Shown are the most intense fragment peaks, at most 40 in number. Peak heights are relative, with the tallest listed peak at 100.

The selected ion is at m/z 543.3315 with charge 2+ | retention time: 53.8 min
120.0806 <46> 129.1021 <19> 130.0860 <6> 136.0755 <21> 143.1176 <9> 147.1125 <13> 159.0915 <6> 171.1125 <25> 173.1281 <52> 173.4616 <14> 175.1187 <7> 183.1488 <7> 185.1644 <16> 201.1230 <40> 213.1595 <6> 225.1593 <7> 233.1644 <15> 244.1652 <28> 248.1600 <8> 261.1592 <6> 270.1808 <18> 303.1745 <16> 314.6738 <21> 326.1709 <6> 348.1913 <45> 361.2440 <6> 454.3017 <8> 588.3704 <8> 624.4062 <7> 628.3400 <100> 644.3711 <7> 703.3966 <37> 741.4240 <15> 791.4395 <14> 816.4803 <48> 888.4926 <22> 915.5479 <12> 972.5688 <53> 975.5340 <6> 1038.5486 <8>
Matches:
1) IGVIDNLLTK: 0.99
Bond coverage: 8 of 9 | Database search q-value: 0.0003 | Observed mass: 1084.648 Da | Order not fixed by the main ion series: N6-L7
Assignments:
| m/z | ion |
|---|---|
| 129.1021 | y1-H2O |
| 130.0860 | y1-NH3 |
| 143.1176 | a2 |
| 147.1125 | y1 |
| 171.1125 | b2 |
| 248.1600 | y2 |
| 270.1808 | b3 |
| 361.2440 | y3 |
| 588.3704 | y5 |
| 703.3966 | y6 |
| 816.4803 | y7 |
| 915.5479 | y8 |
| 972.5688 | y9 |

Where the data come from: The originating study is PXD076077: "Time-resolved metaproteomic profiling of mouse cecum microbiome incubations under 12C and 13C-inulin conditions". Protein digestion was performed with trypsin. Run on Orbitrap Fusion, fragmented with HCD.